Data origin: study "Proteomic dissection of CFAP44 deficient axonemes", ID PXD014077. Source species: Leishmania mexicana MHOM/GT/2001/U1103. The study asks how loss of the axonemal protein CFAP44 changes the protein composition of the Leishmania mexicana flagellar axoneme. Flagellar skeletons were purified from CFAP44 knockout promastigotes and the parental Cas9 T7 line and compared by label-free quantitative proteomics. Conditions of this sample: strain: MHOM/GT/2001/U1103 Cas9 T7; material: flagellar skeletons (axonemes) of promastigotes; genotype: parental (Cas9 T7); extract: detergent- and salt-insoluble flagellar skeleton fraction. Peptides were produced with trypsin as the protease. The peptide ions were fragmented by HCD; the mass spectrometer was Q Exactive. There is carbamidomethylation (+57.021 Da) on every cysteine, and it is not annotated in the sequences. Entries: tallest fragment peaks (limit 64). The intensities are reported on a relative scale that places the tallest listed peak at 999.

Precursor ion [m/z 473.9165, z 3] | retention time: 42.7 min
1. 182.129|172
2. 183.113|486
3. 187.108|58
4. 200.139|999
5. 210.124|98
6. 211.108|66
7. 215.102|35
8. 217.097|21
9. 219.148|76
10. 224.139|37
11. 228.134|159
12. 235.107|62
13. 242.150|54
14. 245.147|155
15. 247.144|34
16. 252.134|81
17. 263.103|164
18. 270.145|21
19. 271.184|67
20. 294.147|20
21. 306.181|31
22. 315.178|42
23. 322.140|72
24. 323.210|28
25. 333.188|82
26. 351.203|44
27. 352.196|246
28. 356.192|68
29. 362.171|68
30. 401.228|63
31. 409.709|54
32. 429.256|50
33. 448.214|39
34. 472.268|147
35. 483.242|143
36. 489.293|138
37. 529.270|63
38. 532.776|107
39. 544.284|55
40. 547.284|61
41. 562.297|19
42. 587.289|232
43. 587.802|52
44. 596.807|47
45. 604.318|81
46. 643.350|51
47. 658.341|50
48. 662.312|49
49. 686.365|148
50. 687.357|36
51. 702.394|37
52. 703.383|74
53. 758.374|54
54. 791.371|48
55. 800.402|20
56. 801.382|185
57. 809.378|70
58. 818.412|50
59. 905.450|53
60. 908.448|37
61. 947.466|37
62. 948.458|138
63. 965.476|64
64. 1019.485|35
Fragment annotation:
- 489.293: y4
- 245.147: y4²⁺
- 604.318: y5 +D
- 703.383: y6 +V
- 352.196: y6²⁺
- 818.412: y7 +D
- 409.709: y7²⁺
- 965.476: y8 +F
- 483.242: y8²⁺
- 532.776: y9²⁺ +V
- 596.807: y10²⁺ +Q
- 228.134: b2 +NL
- 356.192: b3 +Q
- 401.228: y3-NH3
- 587.289: y5-NH3
- 294.147: y5-NH3²⁺
- 800.402: y7-H2O
- 801.382: y7-NH3
- 947.466: y8-H2O
- 948.458: y8-NH3
- 587.802: y10-H2O²⁺
- 210.124: b2-H2O
- 211.108: b2-NH3
- 200.139: a2
- 187.108: int. DV-CO
- 215.102: int. DV
- 219.148: int. VF-CO
- 235.107: int. FD-CO
- 242.150: int. LQ
- 247.144: int. VF
- 263.103: int. FD
- 315.178: int. ASR
- 362.171: int. VFD
Matches:
#1 NLQVFDVDASRR [99%]
Modified residues: none
Formula: C60H98N20O20
Calculated monoisotopic mass: 1418.7266 Da
Matched intensity: 63%
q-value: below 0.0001
Protein: Clathrin heavy chain (LMXM_36_1630, E9AST4)
Organism: Leishmania mexicana
Precursor neutral mass: 1418.728 Da